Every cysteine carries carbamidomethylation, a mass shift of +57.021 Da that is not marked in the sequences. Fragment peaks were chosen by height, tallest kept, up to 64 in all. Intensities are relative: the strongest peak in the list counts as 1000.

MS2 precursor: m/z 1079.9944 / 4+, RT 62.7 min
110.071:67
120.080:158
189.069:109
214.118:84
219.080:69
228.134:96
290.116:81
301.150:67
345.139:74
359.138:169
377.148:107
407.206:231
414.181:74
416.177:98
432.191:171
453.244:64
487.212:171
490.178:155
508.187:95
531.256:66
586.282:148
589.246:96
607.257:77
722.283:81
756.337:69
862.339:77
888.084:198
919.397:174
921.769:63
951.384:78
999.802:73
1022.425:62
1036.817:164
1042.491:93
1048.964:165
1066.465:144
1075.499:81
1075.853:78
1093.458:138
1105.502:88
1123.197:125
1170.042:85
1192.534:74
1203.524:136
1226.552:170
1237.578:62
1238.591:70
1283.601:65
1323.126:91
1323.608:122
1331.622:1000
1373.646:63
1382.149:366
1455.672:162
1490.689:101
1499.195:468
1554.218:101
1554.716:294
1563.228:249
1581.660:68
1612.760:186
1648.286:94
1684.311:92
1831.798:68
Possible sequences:
1. MGTSMVDSAAAAVQSFTPINQIHQHLCAFHFYAYDMTR	high
Precursor error: -5.0 ppm | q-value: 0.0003 | Residues whose order the peaks leave open: M1-G2, S8-A10, P18-I19, N20-Q21, H23-Q24, H25-L26, C27-F29, A33-D35, M36-R38
Assigned peaks: imm H (110.071); imm F (120.080); b(2) (189.069); AAA internal (214.118); SM internal (219.080); VQ internal (228.134); b(3) (290.116); SAAA internal (301.150); DSAA internal (345.139); b(4)-H2O (359.138); b(4) (377.148); y(3) (407.206); PINQ internal (453.244); b(5)-H2O (490.178); b(5) (508.187); b(6)-H2O (589.246); b(6) (607.257); b(7) (722.283); y(6) (756.337); b(9)-H2O (862.339); y(21) 3+ (888.084); y(7) (919.397); y(22) 3+ (921.769); b(10) (951.384); y(24) 3+ (999.802); b(11) (1022.425); y(25) 3+ (1042.491); y(16) 2+ (1048.964); y(8) (1066.465); y(26) 3+ (1075.499); b(12) (1093.458); y(17) 2+ (1105.502); b(13) (1192.534); y(9) (1203.524); y(19) 2+ (1226.552); y(32) 3+ (1237.578); y(21) 2+ (1331.622); y(22)-NH3 2+ (1373.646); y(22) 2+ (1382.149); y(23) 2+ (1455.672); y(24)-NH3 2+ (1490.689); y(24) 2+ (1499.195); y(25)-H2O 2+ (1554.218); y(25)-H2O 2+ isotope (1554.716); y(25) 2+ (1563.228); y(12) (1581.660); y(26) 2+ (1612.760); y(27) 2+ (1648.286); y(14) (1831.798)

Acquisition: Sample conditions: organism: Brassica napus; material: rapeseed protein isolate; extract: alkaline extraction, acid precipitation, soluble at pH 7.2, ultrafiltration 3 kDa. The proteins underwent trypsin digestion. Recorded with HCD fragmentation (instrument: Orbitrap Exploris 480).